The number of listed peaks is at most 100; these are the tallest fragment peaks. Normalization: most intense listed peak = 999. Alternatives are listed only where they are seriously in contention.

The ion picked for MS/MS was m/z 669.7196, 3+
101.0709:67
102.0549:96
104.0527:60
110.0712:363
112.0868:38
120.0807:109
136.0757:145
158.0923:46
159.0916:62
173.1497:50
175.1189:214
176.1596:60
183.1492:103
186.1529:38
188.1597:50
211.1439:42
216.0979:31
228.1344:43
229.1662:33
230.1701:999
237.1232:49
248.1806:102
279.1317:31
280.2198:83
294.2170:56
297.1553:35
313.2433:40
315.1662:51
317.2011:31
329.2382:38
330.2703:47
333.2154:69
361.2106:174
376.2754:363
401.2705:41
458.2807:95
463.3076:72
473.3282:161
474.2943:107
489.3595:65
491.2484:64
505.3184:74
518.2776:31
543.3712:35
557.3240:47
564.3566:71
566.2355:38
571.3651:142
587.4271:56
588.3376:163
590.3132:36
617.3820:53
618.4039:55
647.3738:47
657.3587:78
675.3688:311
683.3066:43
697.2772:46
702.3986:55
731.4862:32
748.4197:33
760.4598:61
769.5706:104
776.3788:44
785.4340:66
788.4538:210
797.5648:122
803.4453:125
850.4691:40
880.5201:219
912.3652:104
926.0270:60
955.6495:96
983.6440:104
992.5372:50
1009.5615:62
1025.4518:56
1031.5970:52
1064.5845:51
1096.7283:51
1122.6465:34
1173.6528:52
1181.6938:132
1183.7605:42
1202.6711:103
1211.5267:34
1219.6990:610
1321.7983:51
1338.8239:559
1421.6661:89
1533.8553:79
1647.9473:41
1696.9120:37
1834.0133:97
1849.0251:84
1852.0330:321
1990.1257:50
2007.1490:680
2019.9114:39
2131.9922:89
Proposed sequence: (+229.16)-MINSLPIEANK(+229.16)YR (99%)
Elemental formula: C84[13C]8H153N21[15N]2O24S
Mass error: -0.9 ppm
Backbone bonds with an ion: 9 of 12
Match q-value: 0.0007
Taxon: Homo sapiens
Measured neutral mass: 2006.137 Da
Peaks accounted for: 175.1189 [y_1], 880.5201 [y_5], 1009.5615 [y_6], 1122.6465 [y_7], 1219.6990 [y_8], 1533.8553 [y_11], 361.2106 [b_1], 474.2943 [b_2], 588.3376 [b_3], 675.3688 [b_4], 788.4538 [b_5], 158.0923 [y_1-17], 992.5372 [y_6-17], 1202.6711 [y_8-17], 657.3587 [b_4-18], 333.2154 [a_1], 647.3738 [a_4], 760.4598 [a_5], 2007.1490 [precursor], 297.1553 [INS-18 internal], 315.1662 [INS internal], 102.0549 [imm(E)], 104.0527 [imm(M)], 112.0868 [imm(R-17)], 136.0757 [imm(Y)], 230.1701 [cleaved tag]

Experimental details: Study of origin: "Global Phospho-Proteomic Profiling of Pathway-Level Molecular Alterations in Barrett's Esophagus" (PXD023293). Biological source: Homo sapiens. Cleavage enzyme: trypsin. Tandem mass spectra were obtained on Q Exactive HF-X. Fragments with a clear isotope pattern were recalculated as singly charged ions.